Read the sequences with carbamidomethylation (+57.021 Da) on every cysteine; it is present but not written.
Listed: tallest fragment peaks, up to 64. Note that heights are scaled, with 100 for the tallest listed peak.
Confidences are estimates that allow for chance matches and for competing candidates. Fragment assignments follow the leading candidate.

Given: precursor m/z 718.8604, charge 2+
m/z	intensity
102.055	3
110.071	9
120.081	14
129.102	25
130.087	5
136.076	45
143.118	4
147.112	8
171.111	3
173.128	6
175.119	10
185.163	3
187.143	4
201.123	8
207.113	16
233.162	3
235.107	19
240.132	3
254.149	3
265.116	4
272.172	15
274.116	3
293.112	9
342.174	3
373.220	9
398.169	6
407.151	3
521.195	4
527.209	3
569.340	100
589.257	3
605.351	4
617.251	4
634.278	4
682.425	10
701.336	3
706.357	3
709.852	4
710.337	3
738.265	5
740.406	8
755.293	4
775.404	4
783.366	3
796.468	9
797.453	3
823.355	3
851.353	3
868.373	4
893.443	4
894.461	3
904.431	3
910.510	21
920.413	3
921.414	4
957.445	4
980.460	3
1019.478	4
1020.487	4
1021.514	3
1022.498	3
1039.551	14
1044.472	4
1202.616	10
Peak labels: -
Call: no peptide assigned
Precursor neutral mass: 1435.706 Da

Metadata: The peptides come from proteins digested with trypsin.